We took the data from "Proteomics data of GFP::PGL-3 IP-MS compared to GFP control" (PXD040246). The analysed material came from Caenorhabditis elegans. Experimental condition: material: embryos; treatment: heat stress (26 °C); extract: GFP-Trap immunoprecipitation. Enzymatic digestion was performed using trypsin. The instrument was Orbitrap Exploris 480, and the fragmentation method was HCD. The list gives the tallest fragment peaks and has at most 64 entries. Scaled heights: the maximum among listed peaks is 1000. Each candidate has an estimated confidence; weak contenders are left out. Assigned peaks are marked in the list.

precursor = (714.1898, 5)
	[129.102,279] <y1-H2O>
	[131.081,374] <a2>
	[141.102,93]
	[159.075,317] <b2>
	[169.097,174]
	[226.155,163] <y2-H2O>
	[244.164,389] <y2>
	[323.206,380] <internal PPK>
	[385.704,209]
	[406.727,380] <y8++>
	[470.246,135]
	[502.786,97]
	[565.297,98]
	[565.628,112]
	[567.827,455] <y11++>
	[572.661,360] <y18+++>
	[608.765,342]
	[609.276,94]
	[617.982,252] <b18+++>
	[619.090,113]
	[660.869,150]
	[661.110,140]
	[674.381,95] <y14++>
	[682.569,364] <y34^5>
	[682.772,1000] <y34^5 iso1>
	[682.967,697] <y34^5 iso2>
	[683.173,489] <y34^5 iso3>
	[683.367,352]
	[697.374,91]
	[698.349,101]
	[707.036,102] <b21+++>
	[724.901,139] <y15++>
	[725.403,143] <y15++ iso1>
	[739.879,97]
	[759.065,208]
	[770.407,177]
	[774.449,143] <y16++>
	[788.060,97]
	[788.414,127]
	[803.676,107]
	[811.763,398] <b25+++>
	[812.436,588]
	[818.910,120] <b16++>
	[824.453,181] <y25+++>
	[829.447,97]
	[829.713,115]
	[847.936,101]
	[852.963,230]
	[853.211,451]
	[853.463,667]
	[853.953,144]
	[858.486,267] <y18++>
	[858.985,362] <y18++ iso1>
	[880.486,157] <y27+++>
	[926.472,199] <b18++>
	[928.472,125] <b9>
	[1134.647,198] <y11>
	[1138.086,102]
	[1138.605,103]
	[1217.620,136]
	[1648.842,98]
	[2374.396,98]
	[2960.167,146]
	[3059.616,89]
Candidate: SAPAKEESKPAPAKEDSKPAVTAAAPPKPVSGDIPK (90%)
Mods: none; Monoisotopic mass: 3565.8992 Da; Error: +3.8 ppm; Intensity explained: 58%; Backbone bonds with an ion: 11 of 35; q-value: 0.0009; From protein: Dihydrolipoyllysine-residue succinyltransferase component of 2-oxoglutarate dehydrogenase complex, mitochondrial (dlst-1, O45148); Protein's organism: Caenorhabditis elegans; Observed mass: 3565.913 Da; Residues the ladder does not order: S1-A2, P3-K9, P10-A11, P12-D16, S17-K18, P19-A20, P26-K28, P29-I34, P35-K36